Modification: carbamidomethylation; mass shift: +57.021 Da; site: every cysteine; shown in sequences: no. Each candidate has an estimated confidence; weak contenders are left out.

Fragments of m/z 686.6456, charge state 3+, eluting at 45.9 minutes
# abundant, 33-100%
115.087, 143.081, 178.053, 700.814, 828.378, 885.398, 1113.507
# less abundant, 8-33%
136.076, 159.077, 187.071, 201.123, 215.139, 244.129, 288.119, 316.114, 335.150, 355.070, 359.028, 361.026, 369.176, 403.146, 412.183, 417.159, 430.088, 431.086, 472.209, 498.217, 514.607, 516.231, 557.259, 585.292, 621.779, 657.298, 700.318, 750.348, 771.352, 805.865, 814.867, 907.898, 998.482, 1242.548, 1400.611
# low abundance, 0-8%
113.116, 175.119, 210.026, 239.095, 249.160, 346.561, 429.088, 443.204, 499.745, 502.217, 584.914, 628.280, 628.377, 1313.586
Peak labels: y1 +R at 175.119 | y2 +C at 335.150 | y3 +H at 472.209 | y4 +L at 585.292 | y5 +D at 700.318 | y6 +A at 771.352 | y7 +G at 828.378 | y8 +G at 885.398 | y8^2 at 443.204 | y9 +L at 998.482 | y9^2 at 499.745 | y10 +D at 1113.507 | y10^2 at 557.259 | y11 +E at 1242.548 | y11^2 at 621.779 | y12 +A at 1313.586 | y12^2 at 657.298 | y13 +S at 1400.611 | y13^2 at 700.814 | y14^2 +V at 750.348 | y15^2 +E at 814.867 | y17^2 +GE at 907.898 | b2 +AA at 143.081 | b3 +T at 244.129 | y15-18^2 at 805.865 | b5-18 at 412.183 | a2 at 115.087 | internal-TG at 159.077 | internal-GE at 187.071 | internal-TGE at 288.119 | internal-GEE at 316.114 | internal-SAED at 403.146 | internal-TGEE at 417.159
Candidate sequences:
- AATGEEVSAEDLGGADLHCR [0.99]
Modifications: only the fixed ones
Chemical formula: C82H132N26O34S
Theoretical neutral mass: 2056.9120 Da
Precursor error: +1.4 ppm
Bond coverage: 17 of 19
Species: Mus musculus
Observed mass: 2056.915 Da

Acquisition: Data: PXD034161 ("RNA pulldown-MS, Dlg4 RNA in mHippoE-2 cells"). Organism(s): Mus musculus. The protease used was trypsin. Instrument | Q Exactive HF.